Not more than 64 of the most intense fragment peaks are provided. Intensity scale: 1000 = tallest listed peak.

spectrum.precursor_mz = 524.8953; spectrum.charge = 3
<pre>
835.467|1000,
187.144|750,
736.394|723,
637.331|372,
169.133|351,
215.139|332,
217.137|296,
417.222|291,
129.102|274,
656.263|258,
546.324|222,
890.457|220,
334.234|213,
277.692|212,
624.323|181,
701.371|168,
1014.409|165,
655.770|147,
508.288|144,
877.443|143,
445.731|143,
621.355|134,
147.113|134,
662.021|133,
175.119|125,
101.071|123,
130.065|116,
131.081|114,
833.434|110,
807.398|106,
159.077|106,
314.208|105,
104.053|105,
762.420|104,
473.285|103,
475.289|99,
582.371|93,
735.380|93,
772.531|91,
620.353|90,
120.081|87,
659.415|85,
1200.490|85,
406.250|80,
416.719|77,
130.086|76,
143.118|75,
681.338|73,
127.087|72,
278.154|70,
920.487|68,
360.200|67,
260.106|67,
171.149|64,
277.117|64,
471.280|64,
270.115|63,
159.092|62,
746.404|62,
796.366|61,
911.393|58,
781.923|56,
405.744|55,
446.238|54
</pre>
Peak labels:
ion	m/z
y1	147.113
y2	278.154
y3	406.250
y5	681.338
y6	796.366
y7	911.393
y8	1014.409
y9	1200.490
y1-H2O	129.102
y1-NH3	130.086
y10-H2O 2+	655.770
y10-NH3 2+	656.263
a2	217.137
Imm-Q	101.071
Imm-M	104.053
Imm-W	159.092
Possible identities:
- LMQWCDDC(pam)TKMK [75%]

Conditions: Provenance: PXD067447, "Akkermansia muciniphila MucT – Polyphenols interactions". The sample analysed here came from Akkermansia muciniphila ATCC BAA-835. Sample conditions: strain: MucT (ATCC BAA-835); material: cells; medium: basal medium; treatment: vehicle control; time: 12 h. The protease used was trypsin. Mass spectrometer Orbitrap Exploris 480, fragmentation HCD.